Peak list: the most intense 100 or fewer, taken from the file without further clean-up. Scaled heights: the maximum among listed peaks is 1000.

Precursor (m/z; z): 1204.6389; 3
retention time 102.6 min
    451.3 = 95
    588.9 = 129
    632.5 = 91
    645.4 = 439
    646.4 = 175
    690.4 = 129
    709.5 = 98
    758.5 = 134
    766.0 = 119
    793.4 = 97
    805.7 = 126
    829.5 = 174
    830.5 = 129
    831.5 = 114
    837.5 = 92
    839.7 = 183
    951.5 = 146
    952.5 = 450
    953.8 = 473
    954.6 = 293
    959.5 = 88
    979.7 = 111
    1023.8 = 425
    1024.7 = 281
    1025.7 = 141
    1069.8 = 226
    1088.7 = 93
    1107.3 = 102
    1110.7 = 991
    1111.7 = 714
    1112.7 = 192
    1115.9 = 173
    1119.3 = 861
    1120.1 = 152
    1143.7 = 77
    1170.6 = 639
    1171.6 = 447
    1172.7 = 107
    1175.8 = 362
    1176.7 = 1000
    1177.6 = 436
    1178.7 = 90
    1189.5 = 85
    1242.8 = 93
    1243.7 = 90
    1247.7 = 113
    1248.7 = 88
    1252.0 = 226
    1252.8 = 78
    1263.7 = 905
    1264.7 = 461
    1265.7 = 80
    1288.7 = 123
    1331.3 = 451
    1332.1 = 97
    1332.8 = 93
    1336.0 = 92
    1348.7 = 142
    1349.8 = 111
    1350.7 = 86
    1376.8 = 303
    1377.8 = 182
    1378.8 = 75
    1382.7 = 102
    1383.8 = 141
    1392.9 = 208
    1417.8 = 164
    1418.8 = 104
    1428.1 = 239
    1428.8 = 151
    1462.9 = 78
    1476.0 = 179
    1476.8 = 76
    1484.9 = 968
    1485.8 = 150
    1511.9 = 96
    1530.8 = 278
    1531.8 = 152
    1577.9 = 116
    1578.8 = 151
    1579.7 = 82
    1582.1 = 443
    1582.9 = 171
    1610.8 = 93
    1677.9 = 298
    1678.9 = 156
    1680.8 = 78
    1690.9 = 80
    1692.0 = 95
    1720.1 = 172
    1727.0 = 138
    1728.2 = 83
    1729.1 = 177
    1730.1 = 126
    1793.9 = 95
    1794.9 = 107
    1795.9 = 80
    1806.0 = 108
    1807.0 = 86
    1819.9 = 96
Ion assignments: 1110.7 = y10; 1111.7 = y10 iso1; 1170.6 = b9; 952.5 = b7; 1171.6 = b9 iso1; 645.4 = y5; 1428.1 = b25^2; 646.4 = y5 iso1; 829.5 = y7; 1115.9 = y20^2; 1348.7 = y12; 758.5 = y6; 690.4 = b5; 1577.9 = y14; 1247.7 = y11; 1349.8 = y12 iso1; 1794.9 = b15 iso1; 1382.7 = b11; 1793.9 = b15; 1692.0 = y15 iso1; 1242.8 = b21-18^2; 837.5 = b6; 1336.0 = b23^2; 1248.7 = y11 iso1; 1690.9 = y15; 1680.8 = b14
Best match: [TMTpro]-GAGTVFDAFPDQVAIQLNDTHPALAIPELMR, probability 99%
Calculated mass: 3610.8778 Da
Species: Homo sapiens
Precursor neutral mass: 3610.895 Da
Residues whose order the peaks leave open: G1-V5, A8-F9, P10-D11, Q12-A14, N18-D19, P22-A23, P27-R31

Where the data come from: The biological material was derived from Homo sapiens. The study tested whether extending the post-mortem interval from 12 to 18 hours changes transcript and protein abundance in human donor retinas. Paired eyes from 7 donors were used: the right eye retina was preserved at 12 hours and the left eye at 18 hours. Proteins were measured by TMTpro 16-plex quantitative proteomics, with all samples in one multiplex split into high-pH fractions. Enzymatic digestion was performed using trypsin. MS2 spectra: CID, acquired on Orbitrap Eclipse. Fragments were measured at unit resolution, so match them within 0.5 m/z.